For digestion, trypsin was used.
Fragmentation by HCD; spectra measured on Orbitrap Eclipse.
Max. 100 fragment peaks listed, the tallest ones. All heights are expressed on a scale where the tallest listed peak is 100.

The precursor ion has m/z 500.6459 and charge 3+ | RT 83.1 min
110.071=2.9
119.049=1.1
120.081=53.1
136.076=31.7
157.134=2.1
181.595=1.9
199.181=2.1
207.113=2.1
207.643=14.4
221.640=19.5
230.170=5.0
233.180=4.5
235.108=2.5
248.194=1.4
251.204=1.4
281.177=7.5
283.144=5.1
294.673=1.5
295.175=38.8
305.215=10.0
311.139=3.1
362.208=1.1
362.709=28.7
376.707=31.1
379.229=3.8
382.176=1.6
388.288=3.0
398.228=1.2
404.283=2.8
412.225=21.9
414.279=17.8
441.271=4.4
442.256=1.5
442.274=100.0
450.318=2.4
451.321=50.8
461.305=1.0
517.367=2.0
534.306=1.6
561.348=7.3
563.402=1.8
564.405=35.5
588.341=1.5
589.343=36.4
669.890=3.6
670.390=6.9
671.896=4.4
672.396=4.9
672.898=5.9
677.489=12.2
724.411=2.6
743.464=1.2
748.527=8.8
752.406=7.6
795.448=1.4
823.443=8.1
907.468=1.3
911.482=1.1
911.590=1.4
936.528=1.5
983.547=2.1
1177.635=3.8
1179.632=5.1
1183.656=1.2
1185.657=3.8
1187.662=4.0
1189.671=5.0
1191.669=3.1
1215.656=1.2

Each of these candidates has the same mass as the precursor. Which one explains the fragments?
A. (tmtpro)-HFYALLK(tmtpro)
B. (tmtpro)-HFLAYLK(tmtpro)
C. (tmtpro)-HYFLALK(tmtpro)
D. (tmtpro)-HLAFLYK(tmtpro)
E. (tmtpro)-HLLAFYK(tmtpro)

Candidate A.

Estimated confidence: near certain, 99%
Peaks accounted for:
mz,ion
451.321,y1
564.405,y2
677.489,y3
748.527,y4
911.590,y5
442.274,b1
221.640,b1^2
589.343,b2
295.175,b2^2
752.406,b3
376.707,b3^2
823.443,b4
412.225,b4^2
936.528,b5
414.279,a1
561.348,a2
724.411,a3
795.448,a4
207.113,int YA-28
235.108,int YA
283.144,int FY-28
311.139,int FY
382.176,int FYA
110.071,immonium H
120.081,immonium F
136.076,immonium Y
305.215,intact tag